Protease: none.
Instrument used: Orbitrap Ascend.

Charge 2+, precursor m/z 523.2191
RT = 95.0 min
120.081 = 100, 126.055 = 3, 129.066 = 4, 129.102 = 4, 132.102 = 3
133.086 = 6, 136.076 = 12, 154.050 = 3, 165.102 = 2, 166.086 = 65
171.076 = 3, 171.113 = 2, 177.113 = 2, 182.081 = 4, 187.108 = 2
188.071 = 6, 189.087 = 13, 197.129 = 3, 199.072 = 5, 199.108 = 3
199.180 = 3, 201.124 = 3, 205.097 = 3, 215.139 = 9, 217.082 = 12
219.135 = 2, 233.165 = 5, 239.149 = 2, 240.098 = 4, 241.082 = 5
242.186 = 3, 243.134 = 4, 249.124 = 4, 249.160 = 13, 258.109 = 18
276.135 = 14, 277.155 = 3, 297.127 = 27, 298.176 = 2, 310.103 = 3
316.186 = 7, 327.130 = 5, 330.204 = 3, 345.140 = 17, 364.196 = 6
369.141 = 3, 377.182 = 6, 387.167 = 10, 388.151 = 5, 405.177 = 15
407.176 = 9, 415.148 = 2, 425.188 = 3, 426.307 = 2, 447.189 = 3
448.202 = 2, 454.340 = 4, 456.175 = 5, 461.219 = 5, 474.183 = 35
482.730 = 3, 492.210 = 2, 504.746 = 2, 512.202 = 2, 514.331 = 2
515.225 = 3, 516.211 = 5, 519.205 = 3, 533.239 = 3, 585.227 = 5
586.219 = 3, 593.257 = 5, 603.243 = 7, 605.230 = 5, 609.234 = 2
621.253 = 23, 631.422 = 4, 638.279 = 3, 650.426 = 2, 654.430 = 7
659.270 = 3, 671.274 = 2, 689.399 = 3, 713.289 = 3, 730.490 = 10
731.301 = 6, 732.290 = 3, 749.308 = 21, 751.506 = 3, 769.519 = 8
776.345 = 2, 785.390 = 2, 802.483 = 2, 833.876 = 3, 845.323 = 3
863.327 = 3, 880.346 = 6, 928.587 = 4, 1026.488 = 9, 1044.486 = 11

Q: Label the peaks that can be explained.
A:
* 166.086 = y1 +F
* 297.127 = y2 +M
* 425.188 = y3 +Q
* 217.082 = b2 +SE
* 345.140 = b3 +Q
* 474.183 = b4 +E
* 621.253 = b5 +F
* 749.308 = b6 +Q
* 880.346 = b7 +M
* 407.176 = y3-H2O
* 199.072 = b2-H2O
* 327.130 = b3-H2O
* 456.175 = b4-H2O
* 603.243 = b5-H2O
* 731.301 = b6-H2O
* 732.290 = b6-NH3
* 863.327 = b7-NH3
* 189.087 = a2
* 593.257 = a5
* 240.098 = EQ-H2O internal
* 258.109 = EQ internal
* 276.135 = FQ internal
* 387.167 = QEF-H2O internal
* 405.177 = QEF internal
* 533.239 = QEFQ internal
* 120.081 = immonium F

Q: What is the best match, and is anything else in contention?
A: SEQEFQMF, probability 0.99

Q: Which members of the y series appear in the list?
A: y1, y2 and y3.